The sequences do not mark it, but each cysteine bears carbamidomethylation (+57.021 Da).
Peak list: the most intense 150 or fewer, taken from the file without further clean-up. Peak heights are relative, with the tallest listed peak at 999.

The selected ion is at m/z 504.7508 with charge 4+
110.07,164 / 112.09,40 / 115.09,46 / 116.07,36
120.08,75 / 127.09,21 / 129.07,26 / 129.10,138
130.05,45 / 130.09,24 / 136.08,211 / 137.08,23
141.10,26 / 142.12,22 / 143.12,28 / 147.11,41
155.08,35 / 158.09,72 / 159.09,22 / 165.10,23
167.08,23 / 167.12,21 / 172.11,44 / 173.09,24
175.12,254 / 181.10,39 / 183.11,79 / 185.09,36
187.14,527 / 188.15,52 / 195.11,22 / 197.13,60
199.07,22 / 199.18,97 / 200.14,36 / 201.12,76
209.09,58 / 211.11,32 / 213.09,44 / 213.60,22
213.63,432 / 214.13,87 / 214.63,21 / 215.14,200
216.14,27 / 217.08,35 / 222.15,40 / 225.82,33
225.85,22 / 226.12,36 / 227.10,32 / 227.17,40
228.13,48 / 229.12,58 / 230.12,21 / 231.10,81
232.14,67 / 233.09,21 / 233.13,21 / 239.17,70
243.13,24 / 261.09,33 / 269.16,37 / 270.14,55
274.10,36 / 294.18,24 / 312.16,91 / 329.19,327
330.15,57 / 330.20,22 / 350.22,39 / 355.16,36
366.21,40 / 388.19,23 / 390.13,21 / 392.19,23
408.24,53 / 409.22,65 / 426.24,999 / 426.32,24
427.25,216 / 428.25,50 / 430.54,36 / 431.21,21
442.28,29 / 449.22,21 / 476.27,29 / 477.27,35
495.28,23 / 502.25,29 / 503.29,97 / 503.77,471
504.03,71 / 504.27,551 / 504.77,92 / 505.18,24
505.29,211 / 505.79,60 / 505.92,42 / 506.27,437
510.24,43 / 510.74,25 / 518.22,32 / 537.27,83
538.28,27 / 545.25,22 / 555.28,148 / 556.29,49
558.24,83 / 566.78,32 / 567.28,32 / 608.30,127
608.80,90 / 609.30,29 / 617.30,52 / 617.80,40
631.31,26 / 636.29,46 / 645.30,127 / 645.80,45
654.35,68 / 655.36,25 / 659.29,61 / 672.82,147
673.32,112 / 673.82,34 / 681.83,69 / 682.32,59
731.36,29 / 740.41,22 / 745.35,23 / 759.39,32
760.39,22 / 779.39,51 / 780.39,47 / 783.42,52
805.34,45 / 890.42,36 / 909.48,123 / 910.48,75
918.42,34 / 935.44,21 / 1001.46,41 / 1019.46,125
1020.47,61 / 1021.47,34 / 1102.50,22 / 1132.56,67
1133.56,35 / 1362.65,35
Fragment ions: 426.24: y4, 187.14: a2, 213.63: y4^2, 329.19: y3, 175.12: y1, 427.25: y4 isotope, 215.14: b2, 555.28: y5, 672.82: b12-H2O^2, 608.30: b11-H2O^2, 1019.46: b9, 673.32: b12-H2O^2 isotope, 312.16: y3-NH3, 608.80: b11-H2O^2 isotope, 214.13: y2-H2O, 537.27: y5-H2O, 231.10: internal-TE, 201.12: internal-LD-CO, 158.09: y1-NH3, 681.83: b12^2, 654.35: y6, 1132.56: b10, 232.14: y2, 409.22: y4-NH3, 1020.47: b9 isotope, 197.13: b2-H2O, 209.09: internal-EP-H2O, 229.12: internal-LD, 408.24: y4-H2O, 617.30: b11^2, 188.15: a2 isotope, 428.25: y4 2nd isotope, 556.29: y5 isotope, 213.09: internal-TE-H2O, 510.24: b9^2, 1001.46: b9-H2O, 112.09: R-NH3 immonium, 617.80: b11^2 isotope, 890.42: b8, 200.14: internal-AK, 1362.65: b12, 1133.56: b10 isotope, 217.08: internal-DT, 155.08: internal-PG, 1021.47: b9 2nd isotope, 673.82: b12-H2O^2 2nd isotope, 261.09: internal-EM, 566.78: b10^2, 227.10: internal-EP, 518.22: internal-KEME, 759.39: b7, 731.36: b13^2, 609.30: b11-H2O^2 2nd isotope, 502.25: b5, 538.28: y5-H2O isotope, 216.14: b2 isotope, 655.36: y6 isotope, 510.74: b9^2 isotope, 243.13: internal-EI, 173.09: internal-TA, 165.10: y3^2, 199.07: internal-DT-H2O, 195.11: internal-PP, 760.39: b7 isotope, 390.13: internal-EME, 431.21: b4, 167.12: internal-PP-CO, 127.09: internal-PG-CO, 233.09: internal-EM-CO
Plausible peptides:
#1 TLDTAKEMEITEVEPPGR (firm)
Intensity explained: 53%
From protein: Bromodomain-containing protein 7 (BRD7, Q9NPI1)
Position in protein: 492-509
Species: Homo sapiens
Order taken from the database: T1-L2, D3-T4, K6-E7

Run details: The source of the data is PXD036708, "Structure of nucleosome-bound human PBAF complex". Biological source: Homo sapiens. Recorded for this sample: strain: Expi293F; material: purified recombinant PBAF complex bound to acetylated nucleosome; treatment: DSS cross-linking with ADP-BeF3. Proteolysis: trypsin. The spectra come from Q Exactive, and fragmentation was by HCD.